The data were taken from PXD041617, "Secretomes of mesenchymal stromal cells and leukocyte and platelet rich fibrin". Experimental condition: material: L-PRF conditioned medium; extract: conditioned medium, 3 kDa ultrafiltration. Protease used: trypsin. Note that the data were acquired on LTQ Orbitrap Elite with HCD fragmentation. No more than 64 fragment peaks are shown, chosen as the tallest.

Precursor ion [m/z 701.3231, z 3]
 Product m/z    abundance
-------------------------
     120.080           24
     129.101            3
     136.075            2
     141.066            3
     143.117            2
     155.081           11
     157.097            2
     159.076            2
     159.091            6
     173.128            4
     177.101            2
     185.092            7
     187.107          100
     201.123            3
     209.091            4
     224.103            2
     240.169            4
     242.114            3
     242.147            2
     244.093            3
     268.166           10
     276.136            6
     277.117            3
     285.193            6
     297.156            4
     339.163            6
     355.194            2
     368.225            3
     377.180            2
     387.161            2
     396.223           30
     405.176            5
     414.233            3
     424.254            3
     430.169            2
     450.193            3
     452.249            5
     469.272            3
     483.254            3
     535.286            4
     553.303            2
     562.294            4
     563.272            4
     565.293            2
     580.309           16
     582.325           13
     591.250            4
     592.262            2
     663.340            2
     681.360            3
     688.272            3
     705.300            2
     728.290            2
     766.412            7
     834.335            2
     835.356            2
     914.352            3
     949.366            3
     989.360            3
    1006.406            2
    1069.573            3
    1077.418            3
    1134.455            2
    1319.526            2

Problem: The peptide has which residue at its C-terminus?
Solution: Alanine, i.e. A.

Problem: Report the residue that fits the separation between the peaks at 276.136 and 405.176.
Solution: Gap of 129.040 observed, consistent with residue mass 129.043 for glutamate (E).

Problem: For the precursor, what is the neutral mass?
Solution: By the relation M = (m/z − 1.00728) × 3, M is 2100.947 Da.

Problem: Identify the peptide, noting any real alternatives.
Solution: AGFEWNEDGAGTTPSPGLQPA (confidence 0.99)

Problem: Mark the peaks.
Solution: imm(F) = 120.080; internal-GT-H2O = 141.066; internal-PG = 155.081; internal-PS-CO = 157.097; internal-GT = 159.076; imm(W) = 159.091; internal-PS = 185.092; y2 = 187.107; internal-SPG-H2O = 224.103; internal-SPG = 242.114; internal-LQ = 242.147; internal-NE = 244.093; internal-PGL = 268.166; b3 = 276.136; internal-FE = 277.117; y3-H2O = 297.156; internal-SPGL = 355.194; a4 = 377.180; b4-H2O = 387.161; internal-PGLQ = 396.223; b4 = 405.176; internal-EWN = 430.169; internal-PSPGL = 452.249; y6-NH3 = 565.293; internal-PSPGLQ = 580.309; y6 = 582.325; b5 = 591.250; b6-NH3 = 688.272; b6 = 705.300; y8 = 766.412; b7 = 834.335; b8 = 949.366; b9-NH3 = 989.360; b9 = 1006.406; b10 = 1077.418; b11 = 1134.455; b13-NH3 = 1319.526

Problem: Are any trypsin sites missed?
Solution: None were missed.

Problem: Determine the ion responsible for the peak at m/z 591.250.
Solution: The annotation at m/z 591.250 is b5, which stands for the first 5 residues (AGFEW), charge 1+.

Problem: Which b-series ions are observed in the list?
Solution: b3, b4, b5, b6, b7, b8, b9, b10 and b11.